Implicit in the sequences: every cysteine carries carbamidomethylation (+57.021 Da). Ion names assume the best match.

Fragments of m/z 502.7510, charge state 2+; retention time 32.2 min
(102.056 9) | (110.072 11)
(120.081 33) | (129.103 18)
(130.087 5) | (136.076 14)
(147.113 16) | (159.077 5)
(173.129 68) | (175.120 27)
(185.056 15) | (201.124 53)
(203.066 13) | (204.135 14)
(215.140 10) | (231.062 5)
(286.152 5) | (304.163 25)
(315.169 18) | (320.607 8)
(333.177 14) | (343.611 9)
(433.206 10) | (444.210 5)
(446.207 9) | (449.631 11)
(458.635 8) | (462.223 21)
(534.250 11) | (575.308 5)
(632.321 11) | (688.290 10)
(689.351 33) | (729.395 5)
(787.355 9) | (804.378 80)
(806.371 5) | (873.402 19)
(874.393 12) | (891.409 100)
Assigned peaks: 102.056 = immonium E | 129.103 = y1-H2O | 130.087 = y1-NH3 | 147.113 = y1 | 173.129 = a2 | 185.056 = internal SN(deam)-H2O | 201.124 = b2 | 203.066 = internal SN(deam) | 204.135 = y2 | 315.169 = y3-H2O | 333.177 = y3 | 444.210 = y4-H2O | 446.207 = y9²⁺ | 462.223 = y4 | 575.308 = y5 | 632.321 = y6 | 689.351 = y7 | 787.355 = y8-NH3 | 804.378 = y8 | 873.402 = y9-H2O | 874.393 = y9-NH3 | 891.409 = y9
Sequence: ISN(deam)GGLEEGK 99%
Modified residues: deamidation on N3
Mass error: +5.2 ppm
Share of listed intensity explained: 72%
Bonds covered: 9 of 9
Protein's organism: Homo sapiens
Order not fixed by the main ion series: none

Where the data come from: The sample material stems from Homo sapiens. Sample details: method: Q Exactive, LC-MS/MS. Cleavage enzyme: trypsin. The fragmentation method was HCD.